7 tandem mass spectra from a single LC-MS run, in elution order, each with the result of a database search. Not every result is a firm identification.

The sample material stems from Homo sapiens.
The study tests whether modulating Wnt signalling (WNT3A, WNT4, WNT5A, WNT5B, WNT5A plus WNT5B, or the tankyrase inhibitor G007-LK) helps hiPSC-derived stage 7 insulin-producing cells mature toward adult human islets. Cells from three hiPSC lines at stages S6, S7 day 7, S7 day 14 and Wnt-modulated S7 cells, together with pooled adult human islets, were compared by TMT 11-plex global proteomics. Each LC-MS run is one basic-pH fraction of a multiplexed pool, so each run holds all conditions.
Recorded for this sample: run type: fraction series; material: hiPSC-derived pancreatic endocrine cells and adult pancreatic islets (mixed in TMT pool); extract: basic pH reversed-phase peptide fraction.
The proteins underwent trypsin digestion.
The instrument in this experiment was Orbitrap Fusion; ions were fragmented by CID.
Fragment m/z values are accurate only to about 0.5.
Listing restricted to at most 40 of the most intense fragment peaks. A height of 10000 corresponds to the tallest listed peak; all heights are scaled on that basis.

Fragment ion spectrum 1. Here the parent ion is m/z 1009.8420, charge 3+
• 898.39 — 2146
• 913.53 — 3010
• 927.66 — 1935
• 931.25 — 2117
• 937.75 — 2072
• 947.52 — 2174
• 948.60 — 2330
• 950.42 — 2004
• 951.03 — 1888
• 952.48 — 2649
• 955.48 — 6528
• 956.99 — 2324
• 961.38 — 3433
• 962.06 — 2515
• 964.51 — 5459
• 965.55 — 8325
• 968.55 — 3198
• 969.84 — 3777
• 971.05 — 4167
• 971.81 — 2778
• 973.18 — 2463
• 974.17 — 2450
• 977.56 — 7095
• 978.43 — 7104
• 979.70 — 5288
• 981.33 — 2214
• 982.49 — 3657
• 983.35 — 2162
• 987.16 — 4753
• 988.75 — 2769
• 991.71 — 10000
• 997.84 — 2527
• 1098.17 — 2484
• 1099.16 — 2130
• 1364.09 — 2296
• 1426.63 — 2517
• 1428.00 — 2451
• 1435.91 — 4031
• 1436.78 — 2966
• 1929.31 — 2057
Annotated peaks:
- a9, 898.39
- b22++, 913.53
- b23++, 956.99
- y32++, 1364.09
- b15, 1426.63
Peptide call: (+229.16)-AGPNTAGGAATPSSGGGGGGGGSGGGAGGERPK(+229.16) with an M+1 precursor, 0.60
Neutral mass: 3026.504 Da (M+1 peak)

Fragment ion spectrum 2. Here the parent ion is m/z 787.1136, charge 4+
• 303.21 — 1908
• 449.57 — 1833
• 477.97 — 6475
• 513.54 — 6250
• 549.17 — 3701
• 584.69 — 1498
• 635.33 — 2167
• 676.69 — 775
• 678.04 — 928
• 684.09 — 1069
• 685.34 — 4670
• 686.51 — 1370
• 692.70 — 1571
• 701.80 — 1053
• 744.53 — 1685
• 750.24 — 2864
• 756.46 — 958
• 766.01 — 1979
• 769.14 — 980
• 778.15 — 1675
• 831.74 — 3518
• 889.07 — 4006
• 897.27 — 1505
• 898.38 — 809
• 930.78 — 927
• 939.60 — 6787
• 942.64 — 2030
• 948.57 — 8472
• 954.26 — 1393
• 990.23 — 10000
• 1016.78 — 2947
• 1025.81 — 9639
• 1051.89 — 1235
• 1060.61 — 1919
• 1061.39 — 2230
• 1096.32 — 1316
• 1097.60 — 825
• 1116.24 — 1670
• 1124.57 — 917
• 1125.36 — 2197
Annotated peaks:
- y2, 303.21
- b6++, 477.97
- b7++, 513.54
- b3, 685.34
- b3 isotope, 686.51
- y11++, 692.70
- a4, 756.46
- y13++, 831.74
- y14++, 889.07
- y15++, 939.60
- b23+++, 948.57
- y16++, 990.23
- y17++, 1025.81
- y18++, 1061.39
- y19++ or b8, 1096.32
- y20++, 1125.36
Peptide call: (+229.16)-YYEVLGAAATTDYNN(+0.98)NHEGREEDQR, 0.55 or (+229.16)-YYEVLGAAATTDYN(+0.98)NNHEGREEDQR, 0.20 or (+229.16)-YYEVLGAAATTDYNNN(+0.98)HEGREEDQR, 0.15
Protein: Large proline-rich protein BAG6 (BAG6, P46379); Neutral mass: 3144.425 Da

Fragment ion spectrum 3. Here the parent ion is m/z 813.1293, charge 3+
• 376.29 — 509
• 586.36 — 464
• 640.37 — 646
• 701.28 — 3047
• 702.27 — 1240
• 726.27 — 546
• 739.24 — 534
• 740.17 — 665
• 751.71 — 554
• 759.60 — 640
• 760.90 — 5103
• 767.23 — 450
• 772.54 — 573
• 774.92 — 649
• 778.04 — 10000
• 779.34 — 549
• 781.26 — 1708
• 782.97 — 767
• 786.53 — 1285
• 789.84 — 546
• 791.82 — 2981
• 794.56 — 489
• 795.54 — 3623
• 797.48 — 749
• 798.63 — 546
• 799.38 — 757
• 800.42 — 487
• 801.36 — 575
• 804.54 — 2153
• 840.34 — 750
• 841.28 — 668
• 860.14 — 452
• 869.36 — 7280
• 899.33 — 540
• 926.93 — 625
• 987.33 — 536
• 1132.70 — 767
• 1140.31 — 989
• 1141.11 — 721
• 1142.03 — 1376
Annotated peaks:
- y1, 376.29
- b4, 586.36
- y3, 640.37
- b5, 701.28
- b5 isotope, 702.27
- y4, 739.24
- b11++, 799.38
- y11++, 869.36
- b13++, 899.33
Peptide call: (+229.16)-AGVEN(+0.98)GK(+229.16)PTHFTVYTK(+229.16), 0.75
Neutral mass: 2436.366 Da

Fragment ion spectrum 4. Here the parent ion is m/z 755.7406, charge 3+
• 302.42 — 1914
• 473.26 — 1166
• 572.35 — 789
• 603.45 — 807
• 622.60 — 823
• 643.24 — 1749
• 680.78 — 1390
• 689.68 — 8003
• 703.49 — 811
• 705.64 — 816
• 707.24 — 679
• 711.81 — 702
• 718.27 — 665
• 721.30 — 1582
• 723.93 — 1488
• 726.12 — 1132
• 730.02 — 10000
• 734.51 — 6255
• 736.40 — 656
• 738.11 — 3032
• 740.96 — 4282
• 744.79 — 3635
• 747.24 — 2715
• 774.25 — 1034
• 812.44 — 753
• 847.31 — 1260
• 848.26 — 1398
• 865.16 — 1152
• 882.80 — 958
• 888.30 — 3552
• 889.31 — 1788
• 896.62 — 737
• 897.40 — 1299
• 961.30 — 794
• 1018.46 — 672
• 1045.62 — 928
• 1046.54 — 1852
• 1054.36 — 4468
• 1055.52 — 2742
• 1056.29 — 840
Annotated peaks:
- b2, 473.26
- b3, 572.35
- b4, 643.24
- y10-NH3++ or y10-H2O++, 680.78
- y10++, 689.68
- y4, 718.27
- b5, 774.25
- y13++, 847.31
- b6, 888.30
- b6 isotope, 889.31
- y14++, 897.40
- y15++, 961.30
- b15++, 1046.54
Peptide call: (+229.16)-N(+0.98)QVAMNPTNTVFDAK(+229.16)R, 0.70 or (+229.16)-NQ(+0.98)VAMNPTNTVFDAK(+229.16)R, 0.25
Protein: Heat shock cognate 71 kDa protein (HSPA8, P11142); Neutral mass: 2264.200 Da

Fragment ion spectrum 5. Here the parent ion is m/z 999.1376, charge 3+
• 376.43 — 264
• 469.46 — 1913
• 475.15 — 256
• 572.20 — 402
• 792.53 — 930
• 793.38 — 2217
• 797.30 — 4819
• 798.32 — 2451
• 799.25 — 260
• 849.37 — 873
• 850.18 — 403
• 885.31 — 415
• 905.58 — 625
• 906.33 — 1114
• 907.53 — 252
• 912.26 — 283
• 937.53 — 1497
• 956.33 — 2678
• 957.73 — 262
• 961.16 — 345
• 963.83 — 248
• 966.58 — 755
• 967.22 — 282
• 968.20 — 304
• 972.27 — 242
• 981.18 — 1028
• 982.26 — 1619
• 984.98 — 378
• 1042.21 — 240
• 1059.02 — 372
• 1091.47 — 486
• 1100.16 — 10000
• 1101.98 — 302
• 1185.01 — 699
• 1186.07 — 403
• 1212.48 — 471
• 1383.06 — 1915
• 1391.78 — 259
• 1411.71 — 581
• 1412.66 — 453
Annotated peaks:
- b6++, 469.46
- y4, 475.15
- y5, 572.20
- y7, 797.30
- y7 isotope, 798.32
- b13++, 849.37
- b14++, 906.33
- y8, 912.26
- b6, 937.53
- y9-NH3, 982.26
- b17++, 1100.16
- b19++, 1212.48
- b22++, 1383.06
- y12, 1411.71
- y12 isotope, 1412.66
Peptide call: (+229.16)-NRQPPDSGPMC(+57.02)DLLWSDPQPQN(+0.98)GR, 0.85
Mods: a TMT 6/10/11-plex tag on the N-terminus, carbamidomethylation on C11 and deamidation on N22; Formula: C123[13C]4H196N37[15N]O42S2; Protein: Serine/threonine-protein phosphatase 5 (PPP5C, P53041); Neutral mass: 2994.391 Da

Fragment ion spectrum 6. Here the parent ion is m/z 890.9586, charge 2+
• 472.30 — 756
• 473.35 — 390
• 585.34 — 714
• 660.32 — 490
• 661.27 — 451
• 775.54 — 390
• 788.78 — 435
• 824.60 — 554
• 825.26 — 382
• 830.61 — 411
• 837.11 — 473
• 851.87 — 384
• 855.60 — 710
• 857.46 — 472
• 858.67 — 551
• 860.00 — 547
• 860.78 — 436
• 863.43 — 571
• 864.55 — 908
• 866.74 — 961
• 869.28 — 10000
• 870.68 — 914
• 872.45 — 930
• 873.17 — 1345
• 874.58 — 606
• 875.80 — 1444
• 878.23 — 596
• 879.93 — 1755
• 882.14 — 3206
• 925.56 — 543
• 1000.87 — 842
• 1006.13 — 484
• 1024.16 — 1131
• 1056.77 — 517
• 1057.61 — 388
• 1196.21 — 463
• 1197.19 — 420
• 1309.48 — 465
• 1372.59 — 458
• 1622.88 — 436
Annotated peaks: no assignments
Peptide call: no confident match
Neutral mass: 1779.903 Da

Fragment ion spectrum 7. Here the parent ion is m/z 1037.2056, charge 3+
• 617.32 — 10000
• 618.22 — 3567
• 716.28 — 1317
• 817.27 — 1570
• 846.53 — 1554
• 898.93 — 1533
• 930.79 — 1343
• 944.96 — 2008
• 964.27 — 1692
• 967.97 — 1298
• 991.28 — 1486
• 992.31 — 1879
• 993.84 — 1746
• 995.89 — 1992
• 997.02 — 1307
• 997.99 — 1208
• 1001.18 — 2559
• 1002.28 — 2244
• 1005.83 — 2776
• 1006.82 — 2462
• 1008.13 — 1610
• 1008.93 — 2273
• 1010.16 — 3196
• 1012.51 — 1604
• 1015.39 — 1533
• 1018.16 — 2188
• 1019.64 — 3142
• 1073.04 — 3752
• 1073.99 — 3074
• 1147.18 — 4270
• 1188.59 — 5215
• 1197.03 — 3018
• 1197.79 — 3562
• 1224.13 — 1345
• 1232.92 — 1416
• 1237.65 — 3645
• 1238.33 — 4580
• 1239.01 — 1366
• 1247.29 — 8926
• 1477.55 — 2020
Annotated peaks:
- y4, 617.32
- y4 isotope, 618.22
- y5, 716.28
- y6, 817.27
- b15++, 944.96
- b16++, 1008.93
- b18++, 1147.18
- b19-H2O++, 1188.59
- b19++, 1197.79
- b20-H2O++, 1238.33
- b20++, 1247.29
Peptide call: (+229.16)-YYRITYGETGGN(+0.98)SPVQEFTVPGSK(+229.16), 0.25 or (+229.16)-YYRITYGETGGNSPVQEFTVPGSK(+229.16) with an M+1 precursor, 0.05 or (+229.16)-YYRITYGETGGNSPVQ(+0.98)EFTVPGSK(+229.16), 0.05
Neutral mass: 3108.595 Da